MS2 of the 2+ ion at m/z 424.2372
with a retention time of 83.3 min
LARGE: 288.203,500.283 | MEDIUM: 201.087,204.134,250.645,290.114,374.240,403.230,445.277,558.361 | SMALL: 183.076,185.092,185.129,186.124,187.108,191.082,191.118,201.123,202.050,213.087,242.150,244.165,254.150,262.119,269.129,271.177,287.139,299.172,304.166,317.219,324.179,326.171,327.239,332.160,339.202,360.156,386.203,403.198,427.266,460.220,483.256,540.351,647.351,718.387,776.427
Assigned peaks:
* 204.13 = y2 +GK
* 317.22 = y3 +I
* 374.24 = y4 +G
* 445.28 = y5 +A
* 558.36 = y6 +I
* 776.43 = y7 +W[Dioxidation]
* 290.11 = b2 +AW[Dioxidation]
* 403.20 = b3 +I
* 186.12 = y2-18
* 187.11 = y2-17
* 262.12 = a2
* 242.15 = IAG internal
* 299.17 = AGIG internal
* 460.22 = W[Dioxidation]IAG internal
Peptide matches:
- AW[Dioxidation]IAGIGK, 0.90
Modifications: dioxidation on W2
Chemical formula: C39H62N10O11
Precursor error: -0.1 ppm
Matched intensity: 29%
Cleavages seen: 6 of 7
Protein match: NmrA-like domain-containing protein (CT1084, Q8KDG6)
Location: 83-90
Species: Chlorobaculum tepidum
Order not shown by the fragments: G7-K8

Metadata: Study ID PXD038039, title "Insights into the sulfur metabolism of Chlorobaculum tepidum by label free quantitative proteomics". The sample is from Chlorobaculum tepidum TLS. Sample details: material: whole cell lysate; time: 40 hours post incubation. Digestion of the proteins employed trypsin. The data were collected using HCD fragmentation.